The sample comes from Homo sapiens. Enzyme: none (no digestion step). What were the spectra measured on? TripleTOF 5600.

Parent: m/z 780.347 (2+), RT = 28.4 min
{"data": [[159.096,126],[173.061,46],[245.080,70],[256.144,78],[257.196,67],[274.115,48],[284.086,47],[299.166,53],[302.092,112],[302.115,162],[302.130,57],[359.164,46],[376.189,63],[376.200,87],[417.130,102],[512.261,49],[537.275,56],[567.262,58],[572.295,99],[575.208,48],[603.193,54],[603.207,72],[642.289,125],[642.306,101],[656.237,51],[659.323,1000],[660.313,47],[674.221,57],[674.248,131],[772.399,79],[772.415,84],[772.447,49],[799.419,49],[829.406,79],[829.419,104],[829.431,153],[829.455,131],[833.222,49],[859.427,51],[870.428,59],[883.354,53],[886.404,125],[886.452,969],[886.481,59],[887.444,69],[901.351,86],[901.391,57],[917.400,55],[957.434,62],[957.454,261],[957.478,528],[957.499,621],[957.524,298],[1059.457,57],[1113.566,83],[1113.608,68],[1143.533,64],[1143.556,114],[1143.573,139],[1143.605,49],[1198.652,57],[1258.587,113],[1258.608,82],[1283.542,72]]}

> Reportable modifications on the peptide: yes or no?
None.

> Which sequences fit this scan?
DGEDWAGGLPWGGRS (secure)

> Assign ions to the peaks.
ion	m/z
internal-ED	245.080
b(3)-H2O	284.086
internal-DW	302.115
y(4)-NH3	359.164
y(4)	376.189
b(4)	417.130
y(11)++	572.295
a(5)	575.208
b(5)	603.207
y(6)-NH3	642.306
b(6)-H2O	656.237
y(6)	659.323
b(6)	674.248
y(7)	772.415
y(8)	829.431
b(9)-H2O	883.354
y(9)	886.452
b(9)	901.351
y(10)	957.499
y(11)	1143.573
y(12)	1258.587

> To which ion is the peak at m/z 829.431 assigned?
m/z 829.431 = y(8); the last 8 residues (GLPWGGRS), charge 1+.

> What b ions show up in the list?
b4, b5, b6 and b9.

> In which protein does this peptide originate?
Interleukin-21 receptor (IL21R, Q9HBE5), residues 455 to 469.